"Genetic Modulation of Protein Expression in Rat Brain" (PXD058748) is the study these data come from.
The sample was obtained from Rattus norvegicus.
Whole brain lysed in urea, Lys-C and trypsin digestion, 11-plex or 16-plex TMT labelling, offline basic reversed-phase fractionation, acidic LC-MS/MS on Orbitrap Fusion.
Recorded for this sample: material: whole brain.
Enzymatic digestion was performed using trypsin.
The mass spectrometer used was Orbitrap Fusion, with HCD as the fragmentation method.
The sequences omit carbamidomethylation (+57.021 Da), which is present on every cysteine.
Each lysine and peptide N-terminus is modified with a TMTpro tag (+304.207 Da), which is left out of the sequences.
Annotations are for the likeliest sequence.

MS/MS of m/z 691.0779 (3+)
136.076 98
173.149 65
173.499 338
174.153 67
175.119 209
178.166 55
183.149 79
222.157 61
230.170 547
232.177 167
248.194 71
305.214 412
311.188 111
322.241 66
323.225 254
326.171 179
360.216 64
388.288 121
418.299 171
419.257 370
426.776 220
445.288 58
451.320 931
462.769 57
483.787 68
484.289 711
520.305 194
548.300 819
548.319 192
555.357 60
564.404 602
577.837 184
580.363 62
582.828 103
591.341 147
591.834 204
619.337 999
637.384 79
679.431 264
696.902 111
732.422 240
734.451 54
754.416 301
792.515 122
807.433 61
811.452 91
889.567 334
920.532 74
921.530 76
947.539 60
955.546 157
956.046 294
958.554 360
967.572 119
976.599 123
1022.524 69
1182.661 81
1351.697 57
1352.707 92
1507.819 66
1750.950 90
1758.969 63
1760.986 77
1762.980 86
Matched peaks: 451.320 (y1), 564.404 (y2), 679.431 (y3), 792.515 (y4), 889.567 (y5), 445.288 (y5²⁺), 976.599 (y6), 426.776 (b2²⁺), 967.572 (b3), 484.289 (b3²⁺), 548.319 (b4²⁺), 1182.661 (b5), 591.834 (b5²⁺), 696.902 (b7²⁺), 1507.819 (b8), 754.416 (b8²⁺), 582.828 (b5-H2O²⁺), 326.171 (int(PLD)), 305.214 (tag ion)
Leading candidate: KDDQSPLDIK, near certain, 99%
PTMs: only the fixed ones | Calculated mass: 2070.2143 Da | Precursor error: -1.2 ppm | Explained intensity: 40% | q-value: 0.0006 | Measured neutral mass: 2070.212 Da | Order not shown by the fragments: K1-D2